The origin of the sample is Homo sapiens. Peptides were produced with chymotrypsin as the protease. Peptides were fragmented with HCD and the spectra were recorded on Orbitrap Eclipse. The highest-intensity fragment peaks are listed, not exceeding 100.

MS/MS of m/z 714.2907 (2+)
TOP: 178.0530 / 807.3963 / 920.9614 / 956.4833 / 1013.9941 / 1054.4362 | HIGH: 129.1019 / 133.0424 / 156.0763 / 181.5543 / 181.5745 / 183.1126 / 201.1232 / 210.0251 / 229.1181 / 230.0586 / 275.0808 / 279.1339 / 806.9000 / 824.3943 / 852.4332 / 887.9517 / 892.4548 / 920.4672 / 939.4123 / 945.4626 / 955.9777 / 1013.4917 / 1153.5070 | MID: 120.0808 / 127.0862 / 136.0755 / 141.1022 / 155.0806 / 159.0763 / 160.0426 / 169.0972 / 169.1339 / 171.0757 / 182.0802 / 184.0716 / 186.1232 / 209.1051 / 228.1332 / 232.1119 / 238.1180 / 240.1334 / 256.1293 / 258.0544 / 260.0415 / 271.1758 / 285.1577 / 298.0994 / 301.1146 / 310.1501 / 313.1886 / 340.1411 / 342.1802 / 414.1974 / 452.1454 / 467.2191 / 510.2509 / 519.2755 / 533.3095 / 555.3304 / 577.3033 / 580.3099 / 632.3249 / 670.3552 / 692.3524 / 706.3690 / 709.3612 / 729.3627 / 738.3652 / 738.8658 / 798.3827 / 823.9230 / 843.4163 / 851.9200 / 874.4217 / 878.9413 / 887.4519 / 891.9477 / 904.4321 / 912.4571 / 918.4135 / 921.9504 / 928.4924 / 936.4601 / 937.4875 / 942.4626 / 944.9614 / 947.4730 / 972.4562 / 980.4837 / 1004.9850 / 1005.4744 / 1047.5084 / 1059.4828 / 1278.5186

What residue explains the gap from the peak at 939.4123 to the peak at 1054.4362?
The distance between the peaks is 115.0239, which fits the residue mass of aspartate (D), 115.0269.

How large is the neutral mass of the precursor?
It is 1426.567 Da, since (m/z − 1.00728) × 2 gives that value.

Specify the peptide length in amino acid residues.
Number of residues: 11.

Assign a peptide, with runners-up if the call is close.
- C(+57.02)NVDDDELREY: 0.99

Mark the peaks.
{"182.0802": "y(1) +Y", "467.2191": "y(3) +RE", "580.3099": "y(4) +L", "709.3612": "y(5) +E", "824.3943": "y(6) +D", "939.4123": "y(7) +D", "1054.4362": "y(8) +D", "1153.5070": "y(9) +V", "275.0808": "b(2) +C(+57.02)N", "258.0544": "b(2)-NH3", "133.0424": "a(1)", "136.0755": "immonium Y"}

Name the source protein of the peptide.
Cullin-associated NEDD8-dissociated protein 1 (CAND1, Q86VP6), residues 264 to 274.

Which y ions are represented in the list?
y1, y3, y4, y5, y6, y7, y8 and y9.

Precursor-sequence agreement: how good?
Theoretical m/z = 714.2908, thus error = -0.2 ppm.

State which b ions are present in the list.
b2.